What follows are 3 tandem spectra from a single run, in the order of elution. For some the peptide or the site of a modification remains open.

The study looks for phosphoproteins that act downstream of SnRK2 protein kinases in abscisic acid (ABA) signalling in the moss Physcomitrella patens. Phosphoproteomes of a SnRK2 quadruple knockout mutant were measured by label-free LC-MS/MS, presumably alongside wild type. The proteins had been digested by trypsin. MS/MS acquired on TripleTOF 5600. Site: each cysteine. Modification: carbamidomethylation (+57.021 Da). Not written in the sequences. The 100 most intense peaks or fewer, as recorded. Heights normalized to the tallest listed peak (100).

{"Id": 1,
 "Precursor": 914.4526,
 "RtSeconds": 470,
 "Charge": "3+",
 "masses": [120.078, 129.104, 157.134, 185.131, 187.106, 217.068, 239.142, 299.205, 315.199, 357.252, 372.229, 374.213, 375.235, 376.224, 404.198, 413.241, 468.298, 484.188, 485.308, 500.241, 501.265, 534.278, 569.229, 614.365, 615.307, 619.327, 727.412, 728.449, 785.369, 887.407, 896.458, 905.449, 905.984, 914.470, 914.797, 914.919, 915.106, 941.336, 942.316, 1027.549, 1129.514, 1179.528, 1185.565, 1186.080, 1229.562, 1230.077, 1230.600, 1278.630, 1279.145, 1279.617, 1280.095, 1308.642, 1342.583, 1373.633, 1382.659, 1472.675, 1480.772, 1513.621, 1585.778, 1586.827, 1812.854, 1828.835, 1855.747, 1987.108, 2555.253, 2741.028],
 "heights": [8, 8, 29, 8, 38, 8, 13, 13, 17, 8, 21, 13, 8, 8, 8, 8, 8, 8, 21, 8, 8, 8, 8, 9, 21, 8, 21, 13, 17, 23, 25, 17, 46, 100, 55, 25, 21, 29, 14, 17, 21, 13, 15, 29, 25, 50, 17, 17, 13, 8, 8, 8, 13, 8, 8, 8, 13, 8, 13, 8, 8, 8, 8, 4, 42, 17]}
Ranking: no peptide assigned

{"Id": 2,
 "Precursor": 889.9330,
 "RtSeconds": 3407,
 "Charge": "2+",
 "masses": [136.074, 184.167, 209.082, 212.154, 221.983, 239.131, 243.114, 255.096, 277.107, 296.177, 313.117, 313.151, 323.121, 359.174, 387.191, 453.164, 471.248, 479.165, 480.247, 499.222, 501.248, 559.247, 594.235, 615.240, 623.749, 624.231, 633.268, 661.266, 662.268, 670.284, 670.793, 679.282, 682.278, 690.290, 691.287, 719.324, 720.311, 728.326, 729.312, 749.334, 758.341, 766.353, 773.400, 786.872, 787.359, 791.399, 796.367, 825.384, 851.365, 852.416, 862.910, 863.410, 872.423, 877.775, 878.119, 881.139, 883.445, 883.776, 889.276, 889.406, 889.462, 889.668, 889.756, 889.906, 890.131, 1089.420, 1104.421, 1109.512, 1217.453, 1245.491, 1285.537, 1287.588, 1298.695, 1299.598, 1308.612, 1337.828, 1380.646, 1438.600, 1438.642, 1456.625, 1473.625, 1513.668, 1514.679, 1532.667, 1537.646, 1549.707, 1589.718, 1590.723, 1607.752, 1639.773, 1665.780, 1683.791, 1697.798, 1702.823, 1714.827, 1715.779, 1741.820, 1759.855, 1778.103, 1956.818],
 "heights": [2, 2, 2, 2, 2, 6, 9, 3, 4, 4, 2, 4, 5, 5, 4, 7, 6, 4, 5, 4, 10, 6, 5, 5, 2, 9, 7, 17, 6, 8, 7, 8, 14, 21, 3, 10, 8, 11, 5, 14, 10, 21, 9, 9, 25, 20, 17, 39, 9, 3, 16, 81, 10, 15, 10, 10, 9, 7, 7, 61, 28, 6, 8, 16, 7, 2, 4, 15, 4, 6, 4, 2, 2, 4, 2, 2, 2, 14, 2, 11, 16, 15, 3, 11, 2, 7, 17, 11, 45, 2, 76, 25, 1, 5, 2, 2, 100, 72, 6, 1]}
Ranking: no reliable match

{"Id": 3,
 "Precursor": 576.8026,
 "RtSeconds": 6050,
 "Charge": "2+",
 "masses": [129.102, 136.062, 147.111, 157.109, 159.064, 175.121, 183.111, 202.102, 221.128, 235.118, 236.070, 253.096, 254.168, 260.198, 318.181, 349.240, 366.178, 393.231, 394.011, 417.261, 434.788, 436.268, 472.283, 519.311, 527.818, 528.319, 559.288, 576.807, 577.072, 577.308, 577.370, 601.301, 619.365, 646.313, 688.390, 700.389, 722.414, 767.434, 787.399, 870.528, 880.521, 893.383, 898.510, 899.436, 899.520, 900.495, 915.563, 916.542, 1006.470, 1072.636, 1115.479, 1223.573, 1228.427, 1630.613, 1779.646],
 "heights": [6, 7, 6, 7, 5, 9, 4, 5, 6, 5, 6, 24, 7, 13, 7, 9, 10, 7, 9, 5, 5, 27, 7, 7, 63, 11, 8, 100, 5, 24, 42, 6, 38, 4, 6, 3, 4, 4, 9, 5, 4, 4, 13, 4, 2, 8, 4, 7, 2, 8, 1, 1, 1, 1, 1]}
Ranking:
1. DHLSVEPDIK 60%
Ions assigned: y1-H2O (129.102), y1 (147.111), b2 (253.096), y2 (260.198), b3 (366.178), y4 (472.283), y6 (700.389), b8 (893.383), y8 (900.495), b9 (1006.470)